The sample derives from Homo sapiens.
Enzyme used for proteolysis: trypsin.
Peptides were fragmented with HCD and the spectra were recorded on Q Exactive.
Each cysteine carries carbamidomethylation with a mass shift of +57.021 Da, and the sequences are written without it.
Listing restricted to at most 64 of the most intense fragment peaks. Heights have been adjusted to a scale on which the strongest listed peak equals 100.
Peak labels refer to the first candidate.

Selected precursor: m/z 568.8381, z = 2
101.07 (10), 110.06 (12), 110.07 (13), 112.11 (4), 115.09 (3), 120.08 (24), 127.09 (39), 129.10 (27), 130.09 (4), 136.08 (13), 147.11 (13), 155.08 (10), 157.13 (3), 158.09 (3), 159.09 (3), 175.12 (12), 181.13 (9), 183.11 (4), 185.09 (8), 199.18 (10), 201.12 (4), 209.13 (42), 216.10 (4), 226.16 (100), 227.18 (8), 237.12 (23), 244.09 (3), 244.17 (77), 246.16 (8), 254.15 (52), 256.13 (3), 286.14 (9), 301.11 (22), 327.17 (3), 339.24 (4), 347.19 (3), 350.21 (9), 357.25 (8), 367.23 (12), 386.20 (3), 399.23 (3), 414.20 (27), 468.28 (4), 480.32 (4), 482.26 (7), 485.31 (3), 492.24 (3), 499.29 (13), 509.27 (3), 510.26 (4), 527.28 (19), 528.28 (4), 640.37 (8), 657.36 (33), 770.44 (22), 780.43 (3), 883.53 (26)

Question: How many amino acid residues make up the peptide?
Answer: The peptide is 10 residues long.

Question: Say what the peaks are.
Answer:
m/z 147.11: y1
m/z 244.17: y2
m/z 357.25: y3
m/z 485.31: y4
m/z 657.36: y6
m/z 770.44: y7
m/z 883.53: y8
m/z 155.08: b1
m/z 254.15: b2
m/z 367.23: b3
m/z 480.32: b4
m/z 780.43: b7
m/z 129.10: y1-18
m/z 130.09: y1-17
m/z 468.28: y4-17
m/z 237.12: b2-17
m/z 350.21: b3-17
m/z 127.09: a1
m/z 226.16: a2
m/z 339.24: a3
m/z 199.18: LL-28 internal
m/z 216.10: DQ-28 internal
m/z 227.18: LL internal
m/z 244.09: DQ internal
m/z 286.14: LGD internal
m/z 301.11: GDQ internal
m/z 399.23: LLGD internal
m/z 414.20: LGDQ internal
m/z 101.07: immonium Q

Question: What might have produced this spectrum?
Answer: {"(+26)-QVLLGDQIPK": 0.90}

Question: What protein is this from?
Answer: Proteasome subunit beta type-6 (PSMB6, P28072), residues 221 to 230.

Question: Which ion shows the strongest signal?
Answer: At m/z 226.16: a2, corresponding to the first 2 residues (QV), charge 1+, minus CO.